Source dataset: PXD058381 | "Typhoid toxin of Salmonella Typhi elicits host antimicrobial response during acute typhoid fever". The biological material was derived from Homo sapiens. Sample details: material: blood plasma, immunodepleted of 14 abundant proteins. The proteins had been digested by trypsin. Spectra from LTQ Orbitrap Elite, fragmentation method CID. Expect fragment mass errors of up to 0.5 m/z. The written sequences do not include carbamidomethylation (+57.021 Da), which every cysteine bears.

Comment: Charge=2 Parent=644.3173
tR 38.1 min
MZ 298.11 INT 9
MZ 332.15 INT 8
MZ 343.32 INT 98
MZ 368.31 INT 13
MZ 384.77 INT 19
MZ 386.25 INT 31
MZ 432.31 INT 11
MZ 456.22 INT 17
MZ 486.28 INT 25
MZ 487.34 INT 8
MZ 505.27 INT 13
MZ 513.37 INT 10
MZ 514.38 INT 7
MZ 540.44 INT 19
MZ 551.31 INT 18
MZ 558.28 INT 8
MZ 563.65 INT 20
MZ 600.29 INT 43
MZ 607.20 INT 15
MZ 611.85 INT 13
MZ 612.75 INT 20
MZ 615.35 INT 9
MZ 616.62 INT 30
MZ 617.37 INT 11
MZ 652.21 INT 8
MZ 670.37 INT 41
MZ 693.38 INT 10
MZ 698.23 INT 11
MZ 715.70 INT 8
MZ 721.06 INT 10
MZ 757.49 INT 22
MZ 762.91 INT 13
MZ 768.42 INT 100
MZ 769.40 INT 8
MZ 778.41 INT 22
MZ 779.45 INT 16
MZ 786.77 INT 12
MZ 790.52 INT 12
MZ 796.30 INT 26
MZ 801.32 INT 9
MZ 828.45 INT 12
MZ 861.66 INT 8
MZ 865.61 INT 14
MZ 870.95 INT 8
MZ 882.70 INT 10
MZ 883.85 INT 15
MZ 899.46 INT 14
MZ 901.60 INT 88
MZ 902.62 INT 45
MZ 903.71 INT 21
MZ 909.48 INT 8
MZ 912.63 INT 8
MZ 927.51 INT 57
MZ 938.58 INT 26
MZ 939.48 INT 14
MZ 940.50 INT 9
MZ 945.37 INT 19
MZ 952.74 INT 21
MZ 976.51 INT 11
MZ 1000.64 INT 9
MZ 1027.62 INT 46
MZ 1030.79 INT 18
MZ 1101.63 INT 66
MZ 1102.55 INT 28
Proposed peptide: EMSGS(+27.99)PASGIPVK (confidence 0.80) / EMS(+27.99)GSPASGIPVK (confidence 0.10)
These differ only in where the modification sits.
Precursor neutral mass: 1286.620 Da
Peak annotations, assuming the first: y3 at 343.32, y8²⁺ at 384.77, y4 at 456.22, y5 at 513.37, y6 at 600.29, b6 at 617.37, b7-H2O at 670.37, y8 at 768.42, y8 M+1 at 769.40, b10-H2O at 927.51, b10 at 945.37, y11 at 1027.62